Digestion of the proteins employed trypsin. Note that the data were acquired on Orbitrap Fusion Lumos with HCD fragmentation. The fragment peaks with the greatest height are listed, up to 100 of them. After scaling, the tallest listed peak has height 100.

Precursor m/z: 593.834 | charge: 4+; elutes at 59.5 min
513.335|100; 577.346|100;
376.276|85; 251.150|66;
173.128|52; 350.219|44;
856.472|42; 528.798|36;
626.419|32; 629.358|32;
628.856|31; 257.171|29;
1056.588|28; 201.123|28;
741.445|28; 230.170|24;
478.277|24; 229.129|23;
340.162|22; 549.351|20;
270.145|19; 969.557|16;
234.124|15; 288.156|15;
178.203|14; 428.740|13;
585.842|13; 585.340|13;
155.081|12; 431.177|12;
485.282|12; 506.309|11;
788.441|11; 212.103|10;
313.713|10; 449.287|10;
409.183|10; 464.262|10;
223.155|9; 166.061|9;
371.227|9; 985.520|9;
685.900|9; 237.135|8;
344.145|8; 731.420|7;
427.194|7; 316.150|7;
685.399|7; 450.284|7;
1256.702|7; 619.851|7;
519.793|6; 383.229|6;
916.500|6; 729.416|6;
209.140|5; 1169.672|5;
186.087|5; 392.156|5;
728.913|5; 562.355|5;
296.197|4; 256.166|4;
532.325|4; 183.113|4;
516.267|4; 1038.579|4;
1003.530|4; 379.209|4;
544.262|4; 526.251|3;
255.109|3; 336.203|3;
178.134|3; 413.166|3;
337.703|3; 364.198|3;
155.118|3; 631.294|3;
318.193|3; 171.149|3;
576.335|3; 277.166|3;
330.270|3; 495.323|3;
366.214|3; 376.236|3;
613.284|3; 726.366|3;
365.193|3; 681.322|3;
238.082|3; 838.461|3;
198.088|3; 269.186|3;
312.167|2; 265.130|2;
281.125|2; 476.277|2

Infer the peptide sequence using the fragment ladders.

Precursor m/z = 593.834, charge = 4+, neutral mass = 2371.307 Da.

The y ladder begins at 19.018 (water plus a proton) and is read from the C-terminus:
y1 376.276: +357.258 = K(+229.16)
y2 513.335: +137.059 = H
y3 626.419: +113.084 = L/I
y4 741.445: +115.026 = D
y5 856.472: +115.027 = D
y6 969.557: +113.085 = L/I
y7 1056.588: +87.031 = S
y8 1169.672: +113.084 = L/I
y9 1256.702: +87.030 = S
Delta mass, final y ion to intact peptide (MH+): 1115.61 = an unassigned stretch

For the b series, read from the N-terminus and start from a proton (1.007):
b2 251.150: +250.143 = a gap that fits H + L/I (order open)
b3 350.219: +99.069 = V
b4 449.287: +99.068 = V
b5 506.309: +57.022 = G
b6 577.346: +71.037 = A
b8 731.420: +154.074 = a gap that fits G + P (order open)
b9 788.441: +57.021 = G
b10 916.500: +128.059 = Q
b11 1003.530: +87.030 = S

From b 1003.530, y 1256.702 and the neutral mass: 113.09 = L/I

What the steps support is (250.143 Da)VVGA(154.074 Da)GQSLSLSLDDLHK[+229.1629]; they leave the rest open. I and L are not distinguished.

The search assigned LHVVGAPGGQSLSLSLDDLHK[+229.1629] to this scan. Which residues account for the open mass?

250.143: LH, 250.143 by calculation
154.074: PG, 154.074 by calculation
Calculated mass 2371.306 Da; observed 2371.307 Da.

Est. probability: 99%
Explained peaks: 376.28 (y1) | 513.34 (y2) | 257.17 (y2++) | 626.42 (y3) | 313.71 (y3++) | 741.45 (y4) | 371.23 (y4++) | 856.47 (y5) | 428.74 (y5++) | 969.56 (y6) | 485.28 (y6++) | 1056.59 (y7) | 528.80 (y7++) | 1169.67 (y8) | 585.34 (y8++) | 1256.70 (y9) | 628.86 (y9++) | 685.40 (y10++) | 728.91 (y11++) | 251.15 (b2) | 350.22 (b3) | 449.29 (b4) | 506.31 (b5) | 577.35 (b6) | 337.70 (b7++) | 731.42 (b8) | 366.21 (b8++) | 788.44 (b9) | 916.50 (b10) | 1003.53 (b11) | 495.32 (y2-H2O) | 838.46 (y5-H2O) | 476.28 (y6-H2O++) | 1038.58 (y7-H2O) | 519.79 (y7-H2O++) | 576.34 (y8-H2O++) | 619.85 (y9-H2O++) | 985.52 (b11-H2O) | 223.16 (a2) | 549.35 (a6) | 155.08 (internal PG) | 173.13 (internal SL-CO) | 183.11 (internal SL-H2O) | 186.09 (internal GQ) | 201.12 (internal SL) | 209.14 (internal HV-CO) | 212.10 (internal PGG) | 237.14 (internal HV) | 256.17 (internal VVG) | 270.15 (internal SLS-H2O) | 288.16 (internal SLS) | 316.15 (internal SLD) | 336.20 (internal HVV) | 340.16 (internal PGGQ) | 344.15 (internal LDD) | 427.19 (internal PGGQS) | 431.18 (internal SLDD) | 230.17 (intact tag) | 585.84 (y8++ M+1) | 629.36 (y9++ M+1) | 685.90 (y10++ M+1) | 729.42 (y11++ M+1)